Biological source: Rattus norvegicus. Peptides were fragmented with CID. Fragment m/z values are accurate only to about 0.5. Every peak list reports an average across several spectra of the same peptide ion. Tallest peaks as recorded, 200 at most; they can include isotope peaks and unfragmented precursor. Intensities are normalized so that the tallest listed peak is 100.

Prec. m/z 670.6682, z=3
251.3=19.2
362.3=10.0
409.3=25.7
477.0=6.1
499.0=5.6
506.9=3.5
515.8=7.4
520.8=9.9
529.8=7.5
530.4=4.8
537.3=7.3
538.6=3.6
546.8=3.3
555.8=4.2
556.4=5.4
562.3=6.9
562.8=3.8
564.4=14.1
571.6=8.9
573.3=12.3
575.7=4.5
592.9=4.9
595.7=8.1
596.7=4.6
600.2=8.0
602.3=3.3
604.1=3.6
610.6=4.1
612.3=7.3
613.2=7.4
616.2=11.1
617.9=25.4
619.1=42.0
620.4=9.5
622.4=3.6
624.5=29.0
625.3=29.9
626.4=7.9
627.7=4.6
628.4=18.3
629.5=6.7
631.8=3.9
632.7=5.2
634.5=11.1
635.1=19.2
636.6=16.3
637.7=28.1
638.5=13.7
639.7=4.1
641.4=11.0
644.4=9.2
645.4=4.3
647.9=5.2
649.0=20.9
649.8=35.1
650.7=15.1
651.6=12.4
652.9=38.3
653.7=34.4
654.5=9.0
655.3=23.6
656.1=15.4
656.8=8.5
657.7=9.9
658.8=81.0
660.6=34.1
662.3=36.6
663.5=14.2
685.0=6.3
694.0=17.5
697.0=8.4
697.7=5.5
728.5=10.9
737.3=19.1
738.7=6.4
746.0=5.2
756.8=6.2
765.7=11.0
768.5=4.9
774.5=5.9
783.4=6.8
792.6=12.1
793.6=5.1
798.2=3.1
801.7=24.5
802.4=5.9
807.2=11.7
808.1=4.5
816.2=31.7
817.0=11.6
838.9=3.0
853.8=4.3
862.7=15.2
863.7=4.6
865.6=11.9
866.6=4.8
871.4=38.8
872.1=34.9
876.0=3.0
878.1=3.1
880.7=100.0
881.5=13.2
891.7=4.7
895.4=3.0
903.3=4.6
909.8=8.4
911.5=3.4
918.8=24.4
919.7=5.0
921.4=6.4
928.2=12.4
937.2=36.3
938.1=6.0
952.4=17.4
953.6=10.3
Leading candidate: HLETHTTTHSQLSQPHR (prob. 99%)
PTMs: none | Theoretical neutral mass: 2008.9827 Da | Matched intensity: 28% | Backbone bonds with an ion: 12 of 16 | Order not shown by the fragments: Q11-L12, P15-H16
Assignments: 409.3 = y3 +PHR, 537.3 = y4 +Q, 624.5 = y5 +S, 865.6 = y7 +QL, 952.4 = y8 +S, 697.0 = y12++, 765.7 = y13++ +H, 816.2 = y14++ +T, 880.7 = y15++ +E, 937.2 = y16++ +L, 251.3 = b2 +HL, 921.4 = b8, 573.3 = b10++ +HS, 694.0 = b12++ +QL, 801.7 = b14++ +SQ, 918.8 = b16++ +PH, 362.3 = b3-H2O, 737.3 = y6 or b13++, 866.6 = y7 M+1, 953.6 = y8 M+1